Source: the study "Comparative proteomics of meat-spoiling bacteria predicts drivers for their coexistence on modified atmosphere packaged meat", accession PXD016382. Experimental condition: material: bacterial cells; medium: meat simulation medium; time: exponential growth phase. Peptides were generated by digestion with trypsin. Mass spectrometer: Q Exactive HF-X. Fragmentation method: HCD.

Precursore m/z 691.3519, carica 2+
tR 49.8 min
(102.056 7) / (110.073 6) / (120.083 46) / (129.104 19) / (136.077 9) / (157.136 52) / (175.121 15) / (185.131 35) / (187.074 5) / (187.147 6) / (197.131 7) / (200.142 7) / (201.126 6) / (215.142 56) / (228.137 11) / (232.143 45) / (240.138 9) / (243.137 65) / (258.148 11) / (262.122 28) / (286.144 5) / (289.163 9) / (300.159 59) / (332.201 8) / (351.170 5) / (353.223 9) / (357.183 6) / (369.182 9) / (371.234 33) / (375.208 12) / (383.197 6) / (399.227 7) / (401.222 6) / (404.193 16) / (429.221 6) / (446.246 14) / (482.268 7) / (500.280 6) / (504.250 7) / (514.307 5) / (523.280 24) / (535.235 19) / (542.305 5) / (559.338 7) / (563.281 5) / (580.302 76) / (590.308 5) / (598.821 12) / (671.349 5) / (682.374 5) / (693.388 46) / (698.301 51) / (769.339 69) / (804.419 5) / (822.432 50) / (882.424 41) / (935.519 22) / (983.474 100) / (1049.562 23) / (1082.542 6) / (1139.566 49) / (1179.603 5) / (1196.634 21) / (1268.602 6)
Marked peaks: 175.121: y1, 232.143: y2, 404.193: y4, 535.235: y5, 698.301: y6, 769.339: y7, 882.424: y8, 983.474: y9, 1082.542: y10, 1139.566: y11, 1268.602: y12, 243.137: b2, 300.159: b3, 399.227: b4, 500.280: b5, 482.268: b5-18, 215.142: a2, 371.234: a4, 187.074: int EG, 201.126: int VT, 240.138: int GVT-18, 258.148: int GVT, 286.144: int EGV, 102.056: imm E, 136.077: imm Y
Peptide call: LEGVTLAYMGDGR (very strong)
PTMs: none
Elemental formula: C59H96N16O20S
Theoretical neutral mass: 1380.6708 Da
Mass error: +13.4 ppm
Intensity explained: 53%
Bond coverage: 11 of 12
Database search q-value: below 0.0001
Measured neutral mass: 1380.689 Da
Order not fixed by the main ion series: G10-D11
Another precursor seems to contribute: AIFNLEIGPHNR, charge 2, m/z 690.88; its peaks: 185.131: b2, 289.163: y2, 332.201: b3, 446.246: b4, 523.280: y4, 580.302: y5, 693.388: y6, 822.432: y7, 935.519: y8, 1049.562: y9, 1196.634: y10